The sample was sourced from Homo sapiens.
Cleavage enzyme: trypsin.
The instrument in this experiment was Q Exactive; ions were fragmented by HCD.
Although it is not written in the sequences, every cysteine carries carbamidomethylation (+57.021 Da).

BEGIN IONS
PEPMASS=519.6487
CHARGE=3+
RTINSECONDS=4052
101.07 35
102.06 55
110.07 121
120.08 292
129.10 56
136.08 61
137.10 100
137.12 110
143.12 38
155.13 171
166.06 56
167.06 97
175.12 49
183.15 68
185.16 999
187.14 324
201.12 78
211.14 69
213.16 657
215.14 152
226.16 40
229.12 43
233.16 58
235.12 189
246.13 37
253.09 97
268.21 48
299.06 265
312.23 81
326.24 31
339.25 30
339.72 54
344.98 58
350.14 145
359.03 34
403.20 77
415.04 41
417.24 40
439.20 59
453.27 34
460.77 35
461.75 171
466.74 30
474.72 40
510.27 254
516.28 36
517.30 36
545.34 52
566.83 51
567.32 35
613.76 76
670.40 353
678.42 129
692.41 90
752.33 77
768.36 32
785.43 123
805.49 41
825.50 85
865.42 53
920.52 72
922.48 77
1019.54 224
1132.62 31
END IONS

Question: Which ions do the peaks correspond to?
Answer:
mz,ion
155.13,y1
268.21,y2
339.25,y3
670.40,y6
785.43,y7
922.48,y8
461.75,y8(2+)
1019.54,y9
510.27,y9(2+)
1132.62,y10
213.16,b2
326.24,b3
137.12,y1-18
185.16,a2
183.15,internal LP-28
211.14,internal LP
235.12,internal PH
253.09,internal HD
312.23,internal VLV
350.14,internal PHD
403.20,internal PSFA
516.28,internal PSFAI
110.07,H immonium
120.08,F immonium

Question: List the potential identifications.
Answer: IVLVLPHDPSFAIK[Label:13C(6)15N(2)] - 99%

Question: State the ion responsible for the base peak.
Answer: The identity of the m/z 185.16 peak is a2: the first 2 residues (IV), charge 1+, minus CO.